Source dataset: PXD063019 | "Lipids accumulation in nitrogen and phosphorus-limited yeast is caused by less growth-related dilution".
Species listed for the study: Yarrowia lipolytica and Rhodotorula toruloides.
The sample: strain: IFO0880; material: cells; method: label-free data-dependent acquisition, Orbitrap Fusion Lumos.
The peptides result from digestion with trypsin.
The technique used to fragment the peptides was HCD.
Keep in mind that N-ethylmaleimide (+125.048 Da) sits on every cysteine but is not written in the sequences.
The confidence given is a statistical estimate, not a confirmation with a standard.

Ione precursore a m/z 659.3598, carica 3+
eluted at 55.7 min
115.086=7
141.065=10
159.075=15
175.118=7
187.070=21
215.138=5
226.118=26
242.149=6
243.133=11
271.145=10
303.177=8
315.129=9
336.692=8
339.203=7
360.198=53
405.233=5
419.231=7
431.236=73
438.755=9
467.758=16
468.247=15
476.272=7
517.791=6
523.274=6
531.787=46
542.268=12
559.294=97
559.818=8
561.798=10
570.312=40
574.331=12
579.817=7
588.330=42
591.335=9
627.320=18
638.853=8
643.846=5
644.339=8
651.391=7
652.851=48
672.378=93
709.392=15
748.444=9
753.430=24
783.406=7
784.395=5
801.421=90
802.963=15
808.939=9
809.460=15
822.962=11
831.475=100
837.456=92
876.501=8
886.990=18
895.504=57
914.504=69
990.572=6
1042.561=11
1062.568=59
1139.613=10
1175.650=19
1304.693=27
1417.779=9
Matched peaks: {"175.118": "y1", "303.177": "y3", "360.198": "y4", "431.236": "y5", "559.294": "y6", "672.378": "y7", "336.692": "y7^2", "801.421": "y8", "914.504": "y9", "1042.561": "y10", "1139.613": "y11", "570.312": "y11^2", "753.430": "y14^2", "802.963": "y15^2", "831.475": "y16^2", "895.504": "y17^2", "187.070": "b2", "315.129": "b3", "627.320": "b6", "837.456": "b8", "419.231": "b8^2", "467.758": "b9^2", "1062.568": "b10", "531.787": "b10^2", "1175.650": "b11", "588.330": "b11^2", "1304.693": "b12", "652.851": "b12^2", "1417.779": "b13", "709.392": "b13^2", "808.939": "b15^2", "542.268": "y6-17", "783.406": "y8-18", "784.395": "y8-17", "561.798": "y11-17^2", "822.962": "y16-17^2", "886.990": "y17-17^2", "523.274": "b10-17^2", "579.817": "b11-17^2", "643.846": "b12-18^2", "644.339": "b12-17^2", "159.075": "a2", "809.460": "a8", "215.138": "int. LE-28", "226.118": "int. PQ", "242.149": "int. QL", "243.133": "int. LE", "339.203": "int. LPQ", "468.247": "int. PQLE"}
Ranking: {"GEQGVRPLPQLELQAGGAR": "99%"}
Modifications: none
Precursor mass error: -1.2 ppm
Matched intensity: 92%
Order taken from the database: G1-E2, P7-L8, G17-A18